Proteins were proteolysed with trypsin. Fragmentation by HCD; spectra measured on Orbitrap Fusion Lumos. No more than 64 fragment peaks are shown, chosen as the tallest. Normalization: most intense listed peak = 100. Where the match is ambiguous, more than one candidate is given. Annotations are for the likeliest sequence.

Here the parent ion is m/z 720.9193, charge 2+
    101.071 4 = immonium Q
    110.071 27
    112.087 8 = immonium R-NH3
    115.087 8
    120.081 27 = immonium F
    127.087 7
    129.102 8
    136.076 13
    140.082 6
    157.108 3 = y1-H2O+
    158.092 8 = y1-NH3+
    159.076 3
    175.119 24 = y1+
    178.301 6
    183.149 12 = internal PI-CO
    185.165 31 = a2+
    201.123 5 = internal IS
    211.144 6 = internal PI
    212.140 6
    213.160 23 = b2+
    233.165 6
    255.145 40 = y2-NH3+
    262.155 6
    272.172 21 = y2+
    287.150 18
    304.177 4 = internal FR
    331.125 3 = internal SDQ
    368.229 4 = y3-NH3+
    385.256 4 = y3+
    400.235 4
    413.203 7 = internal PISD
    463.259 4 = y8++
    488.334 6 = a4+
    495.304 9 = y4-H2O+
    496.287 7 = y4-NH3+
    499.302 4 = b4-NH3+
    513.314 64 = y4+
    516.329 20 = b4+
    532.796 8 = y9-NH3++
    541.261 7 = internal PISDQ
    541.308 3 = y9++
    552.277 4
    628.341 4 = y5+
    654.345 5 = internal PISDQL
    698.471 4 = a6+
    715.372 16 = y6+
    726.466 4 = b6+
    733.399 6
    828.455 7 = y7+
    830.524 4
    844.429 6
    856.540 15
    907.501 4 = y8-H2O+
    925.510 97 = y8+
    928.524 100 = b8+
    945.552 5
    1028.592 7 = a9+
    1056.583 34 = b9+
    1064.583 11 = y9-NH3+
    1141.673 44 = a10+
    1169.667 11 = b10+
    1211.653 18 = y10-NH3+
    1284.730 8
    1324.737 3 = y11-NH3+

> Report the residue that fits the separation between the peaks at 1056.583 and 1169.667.
The observed gap, 113.084, agrees with the residue mass of leucine or isoleucine (L/I), 113.084.

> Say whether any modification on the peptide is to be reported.
The answer is no.

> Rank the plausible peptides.
  VLFRPISDQLPR: 99%

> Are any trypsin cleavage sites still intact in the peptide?
The peptide contains none.

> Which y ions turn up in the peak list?
y1, y2, y3, y4, y5, y6, y7, y8 and y9.

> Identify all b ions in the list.
b2, b4, b6, b8, b9 and b10.